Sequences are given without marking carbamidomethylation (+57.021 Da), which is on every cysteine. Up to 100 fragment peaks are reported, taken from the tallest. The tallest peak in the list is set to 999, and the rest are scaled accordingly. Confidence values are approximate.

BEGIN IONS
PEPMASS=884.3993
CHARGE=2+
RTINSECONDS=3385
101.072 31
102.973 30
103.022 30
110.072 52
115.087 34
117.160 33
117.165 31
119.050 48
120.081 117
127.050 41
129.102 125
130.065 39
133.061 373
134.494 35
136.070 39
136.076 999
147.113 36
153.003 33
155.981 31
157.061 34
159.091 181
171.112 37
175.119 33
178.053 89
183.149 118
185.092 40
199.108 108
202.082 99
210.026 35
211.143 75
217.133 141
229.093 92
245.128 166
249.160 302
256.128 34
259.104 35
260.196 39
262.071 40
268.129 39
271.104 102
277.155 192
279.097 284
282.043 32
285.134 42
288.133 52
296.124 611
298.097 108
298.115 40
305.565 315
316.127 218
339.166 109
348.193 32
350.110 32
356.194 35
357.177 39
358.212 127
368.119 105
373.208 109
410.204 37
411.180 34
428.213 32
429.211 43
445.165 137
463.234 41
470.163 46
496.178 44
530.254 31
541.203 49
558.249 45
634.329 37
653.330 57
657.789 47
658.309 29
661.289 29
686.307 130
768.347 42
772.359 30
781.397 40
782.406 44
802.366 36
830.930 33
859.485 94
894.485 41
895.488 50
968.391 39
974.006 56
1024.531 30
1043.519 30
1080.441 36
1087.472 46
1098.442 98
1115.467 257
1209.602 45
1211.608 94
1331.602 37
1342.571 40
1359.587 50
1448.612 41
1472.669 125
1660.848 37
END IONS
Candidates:
#1 GGNSNGALCHFPFLYN: 99%
Modified residues: only the fixed ones | Monoisotopic mass: 1766.7835 Da | Mass error: +0.3 ppm | Intensity explained: 58% | Backbone bonds with an ion: 7 of 15 | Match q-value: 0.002 | Order taken from the database: G1-N3, N5-H10, P12-F13
Interpreted peaks:
136.076 immonium Y
296.124 y2
133.061 y1
249.160 int LY-CO
279.097 y2-NH3
1115.467 b11
316.127 b4
277.155 int LY
245.128 int FP
217.133 int FP-CO
445.165 int CHF
358.212 int PFL
1472.669 b14
120.081 immonium F
298.097 int CH
202.082 int NS
1098.442 b11-NH3
229.093 b3
653.330 y5
288.133 a4
110.072 immonium H
1359.587 b13
541.203 b7-NH3
470.163 b6-NH3
1087.472 a11
558.249 int LCHF
285.134 int HF
1342.571 b13-NH3
298.115 b4-H2O
968.391 b10
1331.602 a13
259.104 int GNS
356.194 int NGAL
411.180 int LCH

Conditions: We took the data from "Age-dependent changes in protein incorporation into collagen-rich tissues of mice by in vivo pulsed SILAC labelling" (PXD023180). In terms of species, the sample is from Mus musculus. Experimental condition: treatment: pulsed SILAC heavy lysine diet. The protease used was trypsin. Fragmentation was done with HCD.